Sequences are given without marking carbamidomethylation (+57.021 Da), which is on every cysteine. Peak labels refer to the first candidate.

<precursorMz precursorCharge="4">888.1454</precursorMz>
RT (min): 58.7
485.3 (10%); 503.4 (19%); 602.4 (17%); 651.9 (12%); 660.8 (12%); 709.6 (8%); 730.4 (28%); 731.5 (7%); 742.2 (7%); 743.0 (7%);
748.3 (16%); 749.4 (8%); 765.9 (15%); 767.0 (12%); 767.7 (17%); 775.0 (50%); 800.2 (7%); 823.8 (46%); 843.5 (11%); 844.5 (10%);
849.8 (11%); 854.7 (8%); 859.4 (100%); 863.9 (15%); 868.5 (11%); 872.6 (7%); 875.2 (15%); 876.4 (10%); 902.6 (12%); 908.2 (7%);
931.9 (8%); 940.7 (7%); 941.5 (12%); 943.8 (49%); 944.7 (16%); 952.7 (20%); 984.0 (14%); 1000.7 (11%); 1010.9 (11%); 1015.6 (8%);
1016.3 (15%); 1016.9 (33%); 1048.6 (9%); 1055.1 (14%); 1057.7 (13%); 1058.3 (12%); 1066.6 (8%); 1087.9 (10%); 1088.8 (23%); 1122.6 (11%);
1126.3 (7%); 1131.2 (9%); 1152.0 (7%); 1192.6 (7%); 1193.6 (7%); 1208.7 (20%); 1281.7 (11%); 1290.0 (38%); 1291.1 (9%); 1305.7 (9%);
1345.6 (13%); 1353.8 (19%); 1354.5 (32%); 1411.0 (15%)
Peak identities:
503.4,y4
602.4,y5
730.4,y6
843.5,y7
952.7,y16++
1066.6,y18++
709.6,b13++
823.8,b15++
1152.0,b21++
1208.7,b22++
1290.0,b23++
1354.5,b24++
1411.0,b25++
943.8,y16-H2O++
1192.6,b12-H3PO4
660.8,b13-H3PO4++
775.0,b15-H3PO4++
485.3,b5-H3PO4 or y4-H2O
863.9,p-H3PO4++++
1193.6,b12-H3PO4 M+1
Best candidate: KGS[+79.9663]DDDGGDS[+79.9663]PVQDIDTPEVDLYQLQVNTLR
Posterior probability: 75%
Runners-up: KGSDDDGGDS[+79.9663]PVQDIDT[+79.9663]PEVDLYQLQVNTLR (15%)

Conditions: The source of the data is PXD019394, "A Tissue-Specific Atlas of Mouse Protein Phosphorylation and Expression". The biological material was derived from Mus musculus. Recorded for this sample: run type: fraction series; material: testis; extract: phosphopeptides, SCX-IMAC enrichment; fraction: 4. Proteins were proteolysed with trypsin. Instrument used: LTQ Orbitrap. Fragmentation used: CID. Fragment m/z values are accurate only to about 0.5.